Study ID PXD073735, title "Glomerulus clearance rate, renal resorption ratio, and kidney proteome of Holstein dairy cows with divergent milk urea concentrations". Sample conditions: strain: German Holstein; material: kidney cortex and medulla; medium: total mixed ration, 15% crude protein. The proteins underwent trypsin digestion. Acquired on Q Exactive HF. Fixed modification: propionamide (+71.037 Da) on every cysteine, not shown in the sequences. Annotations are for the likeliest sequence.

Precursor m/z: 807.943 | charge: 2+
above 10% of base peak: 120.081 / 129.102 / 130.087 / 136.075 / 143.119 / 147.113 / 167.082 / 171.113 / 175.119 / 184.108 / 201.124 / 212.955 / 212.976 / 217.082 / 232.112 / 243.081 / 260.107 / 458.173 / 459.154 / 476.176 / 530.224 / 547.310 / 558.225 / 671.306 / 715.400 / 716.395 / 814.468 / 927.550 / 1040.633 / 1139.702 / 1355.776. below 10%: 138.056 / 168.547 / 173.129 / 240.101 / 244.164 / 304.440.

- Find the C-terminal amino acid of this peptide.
  K, that is, lysine.

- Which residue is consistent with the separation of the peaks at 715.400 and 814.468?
  The two peaks differ by 99.068; this matches valine (V), residue mass 99.068.

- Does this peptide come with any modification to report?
  No, nothing to report.

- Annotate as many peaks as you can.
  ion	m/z
y_7	715.400
y_10	1040.633
y_9	927.550
y_1-H2O	129.102
y_8	814.468
b_4-NH3	459.154
b_4-H2O	458.173
y_1	147.113
b_5-NH3	558.225
a_2	232.112
b_2	260.107
int TD	217.082
b_6-NH3	671.306
y_11	1139.702
y_13	1355.776
y_5	547.310
b_2-NH3	243.081
y_1-NH3	130.087
b_4	476.176

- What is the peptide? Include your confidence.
  QMTDVLLVPATDALK (0.99)